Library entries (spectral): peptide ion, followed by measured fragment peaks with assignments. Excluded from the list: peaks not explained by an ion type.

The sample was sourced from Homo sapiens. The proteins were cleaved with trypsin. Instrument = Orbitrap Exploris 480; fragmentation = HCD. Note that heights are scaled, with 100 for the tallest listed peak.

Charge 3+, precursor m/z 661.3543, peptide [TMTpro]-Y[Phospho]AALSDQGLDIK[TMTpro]
- 101.071/18 (imm Q)
- 201.123/6 (int LS)
- 203.066/15 (int SD)
- 244.093/12 (int DQ)
- 301.114/10 (int DQG)
- 305.214/8 (tag ion)
- 331.125/7 (int SDQ)
- 388.146/8 (int SDQG)
- 451.320/97 (y1)
- 548.244/12 (b1)
- 564.403/45 (y2)
- 591.286/5 (a2)
- 619.280/22 (b2)
- 679.430/66 (y3)
- 690.318/100 (b3)
- 775.405/9 (a4)
- 792.514/9 (y4)
- 803.401/78 (b4)
- 849.535/22 (y5)
- 872.422/15 (b5-H2O)
- 890.434/9 (b5)
- 987.450/5 (b6-H2O)
- 1005.459/25 (b6)
- 1133.519/5 (b7)
- 1190.539/5 (b8)
Probability correct: 99%

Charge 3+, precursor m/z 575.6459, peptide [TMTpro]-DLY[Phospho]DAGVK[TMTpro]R
- 112.087/20 (imm R-NH3)
- 175.119/52 (y1)
- 304.211/16 (y2 2+)
- 417.777/100 (y5 2+)
- 420.241/28 (b1)
- 653.348/42 (y8 2+)
- 891.380/55 (b4)
- 1019.436/20 (b6)
Probability correct: 99%

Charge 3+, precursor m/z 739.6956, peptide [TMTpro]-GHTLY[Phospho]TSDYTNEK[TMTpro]
- 102.055/17 (imm E)
- 110.071/23 (imm H)
- 136.075/32 (imm Y)
- 216.042/33 (imm Y(ph))
- 250.151/25 (b2 2+)
- 291.669/53 (b3-H2O 2+)
- 300.674/51 (b3 2+)
- 357.216/29 (b4 2+)
- 451.318/71 (y1)
- 469.726/28 (b5-H2O 2+)
- 478.730/95 (b5 2+)
- 499.294/35 (b2)
- 520.249/46 (b6-H2O 2+)
- 529.254/42 (b6 2+)
- 563.764/26 (b7-H2O 2+)
- 580.360/36 (y2)
- 600.340/38 (b3)
- 621.278/59 (b8-H2O 2+)
- 630.283/100 (b8 2+)
- 694.403/56 (y3)
- 713.424/40 (b4)
- 795.450/54 (y4)
- 956.454/21 (b5)
- 958.512/22 (y5)
- 1160.571/20 (y7)
Probability correct: 99%